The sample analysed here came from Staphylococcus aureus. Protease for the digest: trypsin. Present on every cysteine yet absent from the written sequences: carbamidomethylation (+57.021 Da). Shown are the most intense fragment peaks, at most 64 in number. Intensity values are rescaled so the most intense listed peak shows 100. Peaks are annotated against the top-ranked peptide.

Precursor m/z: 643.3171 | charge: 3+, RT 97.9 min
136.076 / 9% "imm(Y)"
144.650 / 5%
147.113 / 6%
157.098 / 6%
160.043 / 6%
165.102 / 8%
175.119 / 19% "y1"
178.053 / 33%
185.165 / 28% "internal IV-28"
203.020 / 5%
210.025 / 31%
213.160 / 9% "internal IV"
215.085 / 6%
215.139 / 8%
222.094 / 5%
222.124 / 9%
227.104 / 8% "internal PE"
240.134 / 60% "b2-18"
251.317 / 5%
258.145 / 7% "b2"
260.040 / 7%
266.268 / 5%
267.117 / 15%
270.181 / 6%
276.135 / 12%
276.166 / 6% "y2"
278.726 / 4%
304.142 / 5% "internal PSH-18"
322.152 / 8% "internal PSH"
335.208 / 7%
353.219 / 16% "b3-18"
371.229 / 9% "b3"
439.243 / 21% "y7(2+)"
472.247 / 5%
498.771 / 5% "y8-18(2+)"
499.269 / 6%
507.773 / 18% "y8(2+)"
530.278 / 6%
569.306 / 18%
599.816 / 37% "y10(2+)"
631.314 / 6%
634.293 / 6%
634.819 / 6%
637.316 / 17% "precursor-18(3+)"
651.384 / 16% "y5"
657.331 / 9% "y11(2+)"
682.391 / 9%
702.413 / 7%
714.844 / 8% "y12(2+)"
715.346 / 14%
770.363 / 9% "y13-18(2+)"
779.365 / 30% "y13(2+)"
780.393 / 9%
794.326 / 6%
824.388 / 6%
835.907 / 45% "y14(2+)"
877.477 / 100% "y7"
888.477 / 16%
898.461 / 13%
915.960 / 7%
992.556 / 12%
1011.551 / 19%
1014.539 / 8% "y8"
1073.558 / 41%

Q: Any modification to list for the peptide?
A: No modification to report.

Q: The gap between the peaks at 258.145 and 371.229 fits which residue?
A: The difference is 113.084, which corresponds to leucine or isoleucine (L/I), residue mass 113.084.

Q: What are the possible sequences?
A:
1. EKIEDDPSHPEYIVTR	0.99
Probable second peptide in the scan: FQLTDIPPAER [z=2] - b2 276.135, y5 569.306, y6 682.391, y8 898.461, y9 1011.551